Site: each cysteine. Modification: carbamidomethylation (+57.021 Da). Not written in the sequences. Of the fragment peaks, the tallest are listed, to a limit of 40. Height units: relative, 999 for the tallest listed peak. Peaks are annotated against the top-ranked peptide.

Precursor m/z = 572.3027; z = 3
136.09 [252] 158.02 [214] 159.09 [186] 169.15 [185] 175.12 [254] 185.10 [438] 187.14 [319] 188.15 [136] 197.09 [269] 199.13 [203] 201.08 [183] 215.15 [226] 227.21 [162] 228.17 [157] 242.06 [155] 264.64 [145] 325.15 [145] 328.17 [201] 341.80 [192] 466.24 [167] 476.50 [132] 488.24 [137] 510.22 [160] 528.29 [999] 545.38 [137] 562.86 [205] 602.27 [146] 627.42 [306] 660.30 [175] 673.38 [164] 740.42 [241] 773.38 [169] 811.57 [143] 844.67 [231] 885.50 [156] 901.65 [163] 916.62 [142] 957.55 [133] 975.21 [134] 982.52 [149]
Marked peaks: 175.12 (y1+ +R), 528.29 (y4+ +PQQ), 264.64 (y4++), 627.42 (y5+ +V), 740.42 (y6+ +I), 811.57 (y7+ +A), 602.27 (b6+), 673.38 (b7+ +A), 488.24 (b10++ +ACA), 187.14 (b2-H2O+)
Candidates, best first:
1. FGVLNAAACAIVPQQR, fairly confident, 90%
Modified residues: only the fixed ones; Chemical formula: C75H123N23O21S; Monoisotopic mass: 1713.8985 Da; Mass error: -7.1 ppm; Share of listed intensity explained: 34%; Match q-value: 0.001; From protein: LAA1-like C-terminal TPR repeats domain-containing protein (AB1Y20_022238, A0AB34JHT4); Precursor neutral mass: 1713.886 Da

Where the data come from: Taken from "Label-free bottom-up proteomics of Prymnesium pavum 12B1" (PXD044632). Taxonomy: Prymnesium parvum. Conditions of this sample: strain: 12B1; material: lyophilized cell pellet; extract: tryptic peptides (urea/SDS lysate). Proteolysis: trypsin. Instrument: Orbitrap Fusion, HCD. Low-resolution MS/MS; allow 0.5 m/z on fragment masses.